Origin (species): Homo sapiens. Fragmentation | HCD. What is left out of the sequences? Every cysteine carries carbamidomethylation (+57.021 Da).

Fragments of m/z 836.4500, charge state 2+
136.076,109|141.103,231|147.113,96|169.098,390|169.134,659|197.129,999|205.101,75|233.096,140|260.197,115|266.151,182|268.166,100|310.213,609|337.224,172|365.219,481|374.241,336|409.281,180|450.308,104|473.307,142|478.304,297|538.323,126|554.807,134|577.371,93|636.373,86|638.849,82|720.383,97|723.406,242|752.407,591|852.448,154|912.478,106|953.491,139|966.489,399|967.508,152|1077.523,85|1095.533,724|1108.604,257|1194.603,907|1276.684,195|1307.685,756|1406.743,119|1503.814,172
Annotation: 197.129 [internal-PV], 1194.603 [y10], 1307.685 [y11], 1095.533 [y9], 169.134 [internal-PV-CO], 310.213 [internal-PVI], 752.407 [y13^2], 365.219 [b4], 966.489 [y8], 169.098 [b2], 374.241 [y3], 478.304 [b5], 723.406 [y6], 141.103 [a2], 266.151 [b3], 409.281 [internal-PVIV], 337.224 [a4], 1503.814 [y13], 852.448 [y7], 473.307 [y4], 538.323 [internal-PVIVE], 1406.743 [y12], 260.197 [y2], 136.076 [imm(Y)], 450.308 [a5], 268.166 [internal-APV], 147.113 [y1], 577.371 [b6], 636.373 [y5], 1077.523 [y9-H2O]
Call: PAPVIVENESYVNLK
How sure: 0.99
Runners-up: none in contention
Mods: none
Error: -1.5 ppm
Bond coverage: 13 of 14
Protein: Putative ATP-dependent RNA helicase DHX57 (DHX57, Q6P158)
Residues: 486-500
Taxon: Homo sapiens
Precursor neutral mass: 1670.885 Da
Stretches of unproven order: P1-A2